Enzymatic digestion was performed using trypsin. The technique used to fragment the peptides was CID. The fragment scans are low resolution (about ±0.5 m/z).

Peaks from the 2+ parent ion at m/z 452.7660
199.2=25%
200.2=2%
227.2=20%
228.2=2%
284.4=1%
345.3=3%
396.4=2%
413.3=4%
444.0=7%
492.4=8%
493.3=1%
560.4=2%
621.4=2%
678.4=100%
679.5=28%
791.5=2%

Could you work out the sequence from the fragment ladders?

Precursor: m/z 452.7660; charge: 2+; neutral mass: 903.517 Da.

y series (read from the C-terminus; start 19.018, water plus a proton):
y? 345.3: +326.3 = a gap consistent with Y + Y
y? 492.4: +147.1 = F
y? 621.4: +129.0 = E
y? 678.4: +57.0 = G
y? 791.5: +113.1 = L/I
MH+ exceeds the last y ion by 113.0, corresponding to L/I

b series, reading in from the N-terminus, initial value a proton (1.007):
b2 227.2: +226.2 = a mass that would fit E + P, or L/I + L/I
b? 413.3: +186.1 = a mass that would fit W, or A + D, or E + G, or S + V
b? 560.4: +147.1 = F
Gap from the last b ion to MH+ - H2O: 326.1 = a gap consistent with Y + Y

So far the sequence reads LLGEF<326.3>, with masses in place of the unread parts. I and L are not distinguished.

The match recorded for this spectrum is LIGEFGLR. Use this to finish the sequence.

326.3 Da is GLR, whose residues add up to 326.207.
Total: 903.518 Da calculated, 903.517 Da from the precursor.

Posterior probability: 99%
Fragment assignments: 199.2: a_2, 227.2: b_2, 345.3: y_3, 396.4: y_7++, 413.3: b_4, 444.0: precursor-H2O++, 492.4: y_4, 493.3: y_4 13C, 560.4: b_5, 621.4: y_5, 678.4: y_6, 679.5: y_6 13C, 791.5: y_7